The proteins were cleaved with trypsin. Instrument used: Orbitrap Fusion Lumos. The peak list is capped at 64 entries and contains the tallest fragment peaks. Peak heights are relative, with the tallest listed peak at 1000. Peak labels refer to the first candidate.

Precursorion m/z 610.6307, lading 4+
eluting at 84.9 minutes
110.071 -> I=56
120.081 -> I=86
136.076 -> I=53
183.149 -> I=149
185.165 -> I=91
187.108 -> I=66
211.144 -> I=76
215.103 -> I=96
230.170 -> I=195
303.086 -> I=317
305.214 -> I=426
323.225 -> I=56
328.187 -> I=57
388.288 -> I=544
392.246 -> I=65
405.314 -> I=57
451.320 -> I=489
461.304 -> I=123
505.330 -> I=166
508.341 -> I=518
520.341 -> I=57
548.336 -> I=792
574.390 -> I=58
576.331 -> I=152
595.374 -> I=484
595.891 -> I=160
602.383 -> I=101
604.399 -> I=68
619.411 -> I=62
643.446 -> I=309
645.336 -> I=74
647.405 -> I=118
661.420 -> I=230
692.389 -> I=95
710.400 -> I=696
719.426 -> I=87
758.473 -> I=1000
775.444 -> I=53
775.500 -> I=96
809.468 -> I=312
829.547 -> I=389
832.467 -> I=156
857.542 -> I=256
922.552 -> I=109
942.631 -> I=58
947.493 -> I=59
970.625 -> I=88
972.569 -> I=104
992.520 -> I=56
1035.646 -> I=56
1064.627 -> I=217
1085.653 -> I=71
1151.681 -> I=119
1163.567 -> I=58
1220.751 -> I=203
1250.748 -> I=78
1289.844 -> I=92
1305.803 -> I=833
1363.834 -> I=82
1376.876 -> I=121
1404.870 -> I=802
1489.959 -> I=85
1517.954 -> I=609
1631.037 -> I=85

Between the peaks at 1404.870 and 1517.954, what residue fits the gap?
It works out to 113.084, which fits leucine or isoleucine (L/I) (residue mass 113.084).

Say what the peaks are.
internal-PL-CO 183.149
internal-DV-CO 187.108
internal-PL 211.144
internal-DV 215.103
intact tag 305.214
internal-DVI 328.187
y1 451.320
y2 508.341
a2 520.341
b2 548.336
y3 595.374
b5^2+ 595.891
internal-K[TMTpro]PL 643.446
internal-K[TMTpro]DV 647.405
internal-LK[TMTpro]D 661.420
y4-H2O 692.389
y4 710.400
b4 758.473
y13^3+ 775.500
y5 809.468
internal-PLK[TMTpro]DV 857.542
y6 922.552
internal-PLK[TMTpro]DVI 970.625
y7 1035.646
b6 1305.803
a7 1376.876
b7 1404.870
a8 1489.959
b8 1517.954
b9 1631.037

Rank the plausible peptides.
DK[TMTpro]PLK[TMTpro]DVIIVDSGK[TMTpro]
Estimated probability: 0.99

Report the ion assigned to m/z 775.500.
m/z 775.500 is labelled y13^3+, which refers to the last 13 residues (KPLKDVIIVDSGK), charge 3+.

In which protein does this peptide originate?
Peptidyl-prolyl cis-trans isomerase B (Ppib, P24369), residues 191 to 204.

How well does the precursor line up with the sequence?
Against the calculated m/z of 610.6305, the error is +0.3 ppm.